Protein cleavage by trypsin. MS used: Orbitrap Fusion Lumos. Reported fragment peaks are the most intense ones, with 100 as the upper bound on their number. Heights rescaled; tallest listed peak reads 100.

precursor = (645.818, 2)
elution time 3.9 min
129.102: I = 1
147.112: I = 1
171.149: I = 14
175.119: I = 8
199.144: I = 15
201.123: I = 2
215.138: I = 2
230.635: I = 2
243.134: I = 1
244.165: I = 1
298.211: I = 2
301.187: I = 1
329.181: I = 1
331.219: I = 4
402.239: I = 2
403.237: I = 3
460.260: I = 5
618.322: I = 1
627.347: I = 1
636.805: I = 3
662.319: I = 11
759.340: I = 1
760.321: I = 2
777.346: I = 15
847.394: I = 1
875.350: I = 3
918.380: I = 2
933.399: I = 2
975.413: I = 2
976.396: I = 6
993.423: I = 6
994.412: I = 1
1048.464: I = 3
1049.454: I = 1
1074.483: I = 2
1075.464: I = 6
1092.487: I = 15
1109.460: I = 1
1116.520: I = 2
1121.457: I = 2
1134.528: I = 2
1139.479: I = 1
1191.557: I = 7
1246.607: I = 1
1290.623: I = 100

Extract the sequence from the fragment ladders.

The neutral mass is 1289.621 Da for the 2+ precursor at m/z 645.818.

Take water plus a proton (19.018) as the start and read the y series from the C-terminus:
y1 175.119: +156.101 = R
y2 331.219: +156.100 = R
y3 460.260: +129.041 = E
y5 662.319: +202.059 = a gap that could be A + M, or D + S
y6 777.346: +115.027 = D
y8 993.423: +216.077 = a gap that could be D + T, or E + S
y9 1092.487: +99.064 = V
y10 1191.557: +99.070 = V
MH+ exceeds the last y ion by 99.07, corresponding to V

b ions: N-terminus first, starting mass one proton (1.007):
b2 199.144: +198.137 = tentatively V + V
b3 298.211: +99.067 = V
b 1116.520: +818.309 = residues left unassigned
From: last b ion; to: whole peptide (MH+ - H2O); difference: 156.10 = R

So far the sequence reads VVV[216.077 Da]D[202.059 Da]ERR, with masses in place of the unread parts.

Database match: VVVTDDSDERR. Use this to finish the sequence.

TD weighs 216.075, for the gap of 216.077.
SD weighs 202.059, for the gap of 202.059.
The peptide's calculated mass is 1289.621 Da.

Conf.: very high
Peak annotations:
* 171.149 = a2
* 175.119 = y1
* 199.144 = b2
* 201.123 = int(VT)
* 298.211 = b3
* 331.219 = y2
* 460.260 = y3
* 636.805 = precursor-H2O^2
* 662.319 = y5
* 759.340 = y6-H2O
* 760.321 = y6-NH3
* 777.346 = y6
* 875.350 = y7-NH3
* 975.413 = y8-H2O
* 976.396 = y8-NH3
* 993.423 = y8
* 1074.483 = y9-H2O
* 1075.464 = y9-NH3
* 1092.487 = y9
* 1116.520 = b10
* 1191.557 = y10
* 1290.623 = precursor